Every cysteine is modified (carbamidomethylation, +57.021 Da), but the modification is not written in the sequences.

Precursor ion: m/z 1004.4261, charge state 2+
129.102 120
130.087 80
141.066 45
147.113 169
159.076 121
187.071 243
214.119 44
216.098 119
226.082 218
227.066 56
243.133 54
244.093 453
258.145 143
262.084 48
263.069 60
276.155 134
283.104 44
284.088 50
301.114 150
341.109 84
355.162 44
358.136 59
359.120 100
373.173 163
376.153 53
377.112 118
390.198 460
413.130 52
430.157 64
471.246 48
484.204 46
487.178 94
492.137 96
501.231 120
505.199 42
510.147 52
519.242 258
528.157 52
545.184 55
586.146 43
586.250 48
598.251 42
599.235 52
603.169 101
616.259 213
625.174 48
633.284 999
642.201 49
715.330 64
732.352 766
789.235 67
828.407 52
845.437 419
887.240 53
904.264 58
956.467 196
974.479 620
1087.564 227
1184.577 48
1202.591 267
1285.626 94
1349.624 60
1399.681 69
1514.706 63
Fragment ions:
mz,ion
147.113,y1
276.155,y2
390.198,y3
519.242,y4
633.284,y5
732.352,y6
845.437,y7
974.479,y8
1087.564,y9
1202.591,y10
1349.624,y11
187.071,b2
301.114,b3
430.157,b4
545.184,b5
129.102,y1-H2O
130.087,y1-NH3
258.145,y2-H2O
373.173,y3-NH3
501.231,y4-H2O
616.259,y5-NH3
715.330,y6-NH3
828.407,y7-NH3
956.467,y8-H2O
1184.577,y10-H2O
1285.626,y11-CH4SO
1514.706,y13-CH4SO
283.104,b3-H2O
284.088,b3-NH3
413.130,b4-NH3
528.157,b5-NH3
642.201,b6-NH3
789.235,b7-NH3
904.264,b8-NH3
159.076,a2
214.119,int(VN)
216.098,int(EN-CO)
226.082,int(EN-H2O)
243.133,int(IE)
244.093,int(EN)
262.084,int(NM(ox))
263.069,int(M(ox)D)
341.109,int(NED-H2O)
358.136,int(NEN)
359.120,int(NED)
376.153,int(M(ox)DI)
377.112,int(DNM(ox))
471.246,int(DIEI)
487.178,int(NENE)
492.137,int(DNM(ox)D)
505.199,int(M(ox)DIE)
ID: GENEDNM(ox)DIEIVNENEK 0.99
PTMs: oxidation on M7; Precursor error: +0.1 ppm; Share of listed intensity explained: 92%; Cleavages seen: 15 of 16; Protein match: Surfeit locus protein 6 homolog (LOC118262390, A0A9R0EET5); Residues: 39-55; Neutral mass: 2006.838 Da

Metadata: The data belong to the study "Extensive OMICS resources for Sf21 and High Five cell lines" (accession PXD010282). Organisms in this study: Spodoptera frugiperda and Trichoplusia ni. Experimental condition: strain: Sf21; material: cells; extract: tryptic peptides, high pH reversed-phase prefractionated; method: MaxQuant Andromeda peak list, HCD FTMS. Enzyme used for proteolysis: trypsin. Fragment m/z values are singly charged equivalents where a charge could be assigned, and as recorded otherwise.